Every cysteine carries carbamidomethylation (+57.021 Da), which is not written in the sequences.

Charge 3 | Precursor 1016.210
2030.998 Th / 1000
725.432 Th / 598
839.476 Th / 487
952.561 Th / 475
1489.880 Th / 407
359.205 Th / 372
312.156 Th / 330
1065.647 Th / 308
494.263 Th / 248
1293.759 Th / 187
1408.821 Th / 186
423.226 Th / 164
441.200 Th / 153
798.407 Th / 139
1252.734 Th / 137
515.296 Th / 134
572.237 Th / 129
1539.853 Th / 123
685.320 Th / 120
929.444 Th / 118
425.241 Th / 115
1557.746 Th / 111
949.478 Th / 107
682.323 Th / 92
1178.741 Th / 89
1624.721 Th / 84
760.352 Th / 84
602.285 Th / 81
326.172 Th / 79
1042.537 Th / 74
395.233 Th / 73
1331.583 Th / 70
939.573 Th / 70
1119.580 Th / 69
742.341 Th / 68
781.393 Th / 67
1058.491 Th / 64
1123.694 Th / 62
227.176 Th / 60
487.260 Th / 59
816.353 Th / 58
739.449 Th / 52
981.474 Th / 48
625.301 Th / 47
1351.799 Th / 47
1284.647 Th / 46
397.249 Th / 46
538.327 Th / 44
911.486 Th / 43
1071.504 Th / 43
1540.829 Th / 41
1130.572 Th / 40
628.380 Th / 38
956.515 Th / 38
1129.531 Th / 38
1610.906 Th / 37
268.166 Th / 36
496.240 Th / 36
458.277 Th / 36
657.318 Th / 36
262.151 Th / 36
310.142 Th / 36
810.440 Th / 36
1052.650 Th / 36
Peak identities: 725.43 [y_7], 839.48 [y_8], 952.56 [y_9], 1489.88 [y_14], 359.21 [y_3], 312.16 [internal-PVD], 1065.65 [y_10], 1293.76 [y_12], 441.20 [internal-PVED], 798.41 [b_7], 515.30 [y_5], 572.24 [internal-PVEDM], 425.24 [internal-PVDI], 1557.75 [b_14], 1178.74 [y_11], 602.29 [internal-PFLED], 326.17 [internal-PVE], 1042.54 [b_9], 227.18 [b_2], 487.26 [internal-PFLE], 538.33 [internal-PVDII], 628.38 [y_6], 268.17 [internal-PLG], 458.28 [y_4], 262.15 [y_2]
Candidate: ILPVEDMPFLEDGTPVDIILNPLGVPSR
Confidence in the match: 0.99
Modifications: none
Chemical formula: C139H224N32O42S
Explained intensity: 55%
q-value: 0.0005
Protein match: DNA-directed RNA polymerase subunit beta (rpoB, A0ABY3Z409)
Location: 884-911

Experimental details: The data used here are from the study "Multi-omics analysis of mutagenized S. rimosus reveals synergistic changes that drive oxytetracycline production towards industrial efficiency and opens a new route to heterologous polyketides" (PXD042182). The sample material stems from Streptomyces rimosus subsp. rimosus. Recorded for this sample: material: cells. Protease used: trypsin. Instrument | Q Exactive HF. The peak lists were processed by MaxQuant, which moves fragments of known charge to their 1+ m/z.